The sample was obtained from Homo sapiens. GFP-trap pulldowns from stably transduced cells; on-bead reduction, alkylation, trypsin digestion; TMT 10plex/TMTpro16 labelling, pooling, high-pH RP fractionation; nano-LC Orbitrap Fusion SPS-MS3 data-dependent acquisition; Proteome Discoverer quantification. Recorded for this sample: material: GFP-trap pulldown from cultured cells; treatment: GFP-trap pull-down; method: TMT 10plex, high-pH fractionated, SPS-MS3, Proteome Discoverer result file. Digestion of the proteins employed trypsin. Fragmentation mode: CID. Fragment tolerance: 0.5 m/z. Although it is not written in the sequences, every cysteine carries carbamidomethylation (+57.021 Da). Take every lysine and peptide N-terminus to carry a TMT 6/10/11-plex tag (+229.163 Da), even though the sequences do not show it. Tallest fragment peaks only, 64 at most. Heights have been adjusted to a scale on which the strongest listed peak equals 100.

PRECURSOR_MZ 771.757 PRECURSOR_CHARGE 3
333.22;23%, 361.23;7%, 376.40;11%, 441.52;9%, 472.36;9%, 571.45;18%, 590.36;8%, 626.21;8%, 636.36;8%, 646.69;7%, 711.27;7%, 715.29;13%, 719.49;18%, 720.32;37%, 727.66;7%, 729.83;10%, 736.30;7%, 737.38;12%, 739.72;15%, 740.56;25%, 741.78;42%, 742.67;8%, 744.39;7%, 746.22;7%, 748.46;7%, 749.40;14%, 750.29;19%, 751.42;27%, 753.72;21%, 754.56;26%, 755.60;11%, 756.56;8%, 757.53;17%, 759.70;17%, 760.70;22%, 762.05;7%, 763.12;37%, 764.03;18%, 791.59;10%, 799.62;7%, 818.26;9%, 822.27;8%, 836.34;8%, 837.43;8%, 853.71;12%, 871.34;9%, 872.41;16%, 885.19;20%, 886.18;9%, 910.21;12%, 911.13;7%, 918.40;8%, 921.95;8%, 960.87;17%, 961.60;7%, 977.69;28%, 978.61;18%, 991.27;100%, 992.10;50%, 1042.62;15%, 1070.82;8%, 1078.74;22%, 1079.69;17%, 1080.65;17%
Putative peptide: ELVPGRPTLVWYQPDGTR
Probability: 0.98
Monoisotopic mass: 2312.2480 Da | Bond coverage: 6 of 17 | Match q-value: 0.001 | Protein match: Disintegrin and metalloproteinase domain-containing protein 15 (ADAM15, Q13444) | Position in protein: 89-106 | Order taken from the database: E1-L2, P4-R6, P7-W11, Y12-Q13, P14-D15, G16-R18
Explained peaks:
333.22;23% "y3", 361.23;7% "?", 376.40;11% "?", 441.52;9% "b6^2", 472.36;9% "b2", 571.45;18% "b3", 590.36;8% "?", 626.21;8% "?", 636.36;8% "?", 646.69;7% "?", 711.27;7% "?", 715.29;13% "?", 719.49;18% "?", 720.32;37% "?", 727.66;7% "?", 729.83;10% "?", 736.30;7% "?", 737.38;12% "?", 739.72;15% "b11^2", 740.56;25% "?", 741.78;42% "?", 742.67;8% "?", 744.39;7% "?", 746.22;7% "?", 748.46;7% "?", 749.40;14% "?", 750.29;19% "?", 751.42;27% "?", 753.72;21% "?", 754.56;26% "?", 755.60;11% "?", 756.56;8% "?", 757.53;17% "?", 759.70;17% "?", 760.70;22% "?", 762.05;7% "?", 763.12;37% "?", 764.03;18% "?", 791.59;10% "?", 799.62;7% "?", 818.26;9% "?", 822.27;8% "?", 836.34;8% "y7", 837.43;8% "?", 853.71;12% "?", 871.34;9% "?", 872.41;16% "?", 885.19;20% "b13^2", 886.18;9% "?", 910.21;12% "?", 911.13;7% "?", 918.40;8% "?", 921.95;8% "?", 960.87;17% "?", 961.60;7% "b7-NH3", 977.69;28% "?", 978.61;18% "?", 991.27;100% "b15^2", 992.10;50% "?", 1042.62;15% "?", 1070.82;8% "?", 1078.74;22% "?", 1079.69;17% "?", 1080.65;17% "?"